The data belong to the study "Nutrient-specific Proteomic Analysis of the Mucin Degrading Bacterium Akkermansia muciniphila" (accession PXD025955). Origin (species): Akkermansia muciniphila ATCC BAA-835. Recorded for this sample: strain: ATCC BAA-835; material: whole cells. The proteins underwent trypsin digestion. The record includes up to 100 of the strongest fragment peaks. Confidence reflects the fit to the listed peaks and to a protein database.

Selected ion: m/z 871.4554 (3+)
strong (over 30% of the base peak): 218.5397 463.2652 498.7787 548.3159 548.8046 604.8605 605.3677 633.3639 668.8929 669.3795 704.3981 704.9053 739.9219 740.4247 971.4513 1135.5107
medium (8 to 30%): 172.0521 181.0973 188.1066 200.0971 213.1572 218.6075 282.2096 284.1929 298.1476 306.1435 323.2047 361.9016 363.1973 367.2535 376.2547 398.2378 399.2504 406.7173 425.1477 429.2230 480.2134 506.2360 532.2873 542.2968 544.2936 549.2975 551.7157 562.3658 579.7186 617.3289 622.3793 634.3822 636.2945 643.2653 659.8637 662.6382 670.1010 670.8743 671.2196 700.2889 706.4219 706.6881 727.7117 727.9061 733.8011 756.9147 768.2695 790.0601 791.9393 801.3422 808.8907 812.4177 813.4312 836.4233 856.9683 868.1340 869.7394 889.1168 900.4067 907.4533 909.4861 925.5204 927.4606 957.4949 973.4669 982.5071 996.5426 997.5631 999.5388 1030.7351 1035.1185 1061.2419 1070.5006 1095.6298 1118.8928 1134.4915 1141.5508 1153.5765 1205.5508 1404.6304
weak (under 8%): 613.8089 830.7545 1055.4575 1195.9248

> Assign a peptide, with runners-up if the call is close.
  M(ox)PAIIAGAAIAVLGAAAYAVTGYM(ox)GEK (95%)

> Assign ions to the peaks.
480.2134 y4
643.2653 y5
700.2889 y6
801.3422 y7
900.4067 y8
971.4513 y9
1134.4915 y10
1205.5508 y11
1404.6304 y14
808.8907 y16^2
429.2230 b4
542.2968 b5
812.4177 b9
925.5204 b10
996.5426 b11
1095.6298 b12
636.2945 y6-CH4SO
1070.5006 y10-CH4SO
1141.5508 y11-CH4SO
927.4606 y19-H2O^2
181.0973 b2-CH4SO

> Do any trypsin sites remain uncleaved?
Count: 0.

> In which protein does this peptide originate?
Cell division protein FtsA (Amuc_1101, B2UR42), residues 356 to 382.

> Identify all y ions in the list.
y4, y5, y6, y7, y8, y9, y10, y11, y14 and y16.

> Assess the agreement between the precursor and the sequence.
Against the calculated m/z of 871.4536, the error is +2.1 ppm.